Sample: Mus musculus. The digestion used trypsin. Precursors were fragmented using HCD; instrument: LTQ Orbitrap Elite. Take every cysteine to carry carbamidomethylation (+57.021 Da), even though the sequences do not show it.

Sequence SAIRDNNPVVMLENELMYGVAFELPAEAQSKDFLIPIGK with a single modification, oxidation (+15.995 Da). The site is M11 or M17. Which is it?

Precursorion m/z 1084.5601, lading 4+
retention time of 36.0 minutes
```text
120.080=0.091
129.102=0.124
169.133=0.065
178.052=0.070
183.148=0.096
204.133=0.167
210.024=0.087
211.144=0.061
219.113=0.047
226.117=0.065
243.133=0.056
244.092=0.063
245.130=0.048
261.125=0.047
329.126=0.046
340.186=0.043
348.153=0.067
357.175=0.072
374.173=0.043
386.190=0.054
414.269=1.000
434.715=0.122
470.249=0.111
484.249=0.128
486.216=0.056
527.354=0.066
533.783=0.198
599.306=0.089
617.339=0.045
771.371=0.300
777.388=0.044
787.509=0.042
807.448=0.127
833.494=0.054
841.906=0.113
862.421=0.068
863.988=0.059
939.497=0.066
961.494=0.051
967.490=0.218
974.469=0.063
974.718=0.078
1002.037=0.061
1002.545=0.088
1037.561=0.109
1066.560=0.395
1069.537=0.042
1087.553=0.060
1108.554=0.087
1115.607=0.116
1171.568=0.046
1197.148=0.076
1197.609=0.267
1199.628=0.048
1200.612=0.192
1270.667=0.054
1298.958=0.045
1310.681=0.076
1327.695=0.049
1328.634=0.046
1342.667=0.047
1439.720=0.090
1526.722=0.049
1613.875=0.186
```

Assigned site M17: SAIRDNNPVVMLENELM[Oxidation]YGVAFELPAEAQSKDFLIPIGK. There is a fit between b15++ at 841.906, b11 at 1197.609 and b13 at 1439.720 and M17, and none between b15++ at 841.906, b11 at 1197.609 and b13 at 1439.720 and M11.

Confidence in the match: confident, 99%
Matched peaks: 414.269 [y4], 1066.560 [b10], 771.371 [b7], 1197.609 [b11], 967.490 [b9], 533.783 [b10++], 1613.875 [y15], 204.133 [y2], 484.249 [b9++], 807.448 [y15++], 129.102 [y1-H2O], 434.715 [b8++], 1115.607 [y21++], 841.906 [b15++], 1037.561 [y19++], 183.148 [int. LP-CO], 120.080 [immonium F], 1439.720 [b13], 599.306 [b11++], 1002.545 [y18++ iso1], 1197.148 [y22++], 1310.681 [b12], 357.175 [int. LEN], 348.153 [int. AFE], 939.497 [a9], 527.354 [y5], 244.092 [int. EN], 211.144 [int. LP], 1002.037 [y18++], 863.988 [y16++], 486.216 [int. LENE], 243.133 [int. LE], 386.190 [b7++], 1270.667 [y23++], 245.130 [int. ML], 261.125 [int. LM[Oxidation]], 219.113 [int. AF], 777.388 [b14++], 340.186 [int. ELP], 374.173 [int. MLE], 787.509 [y7]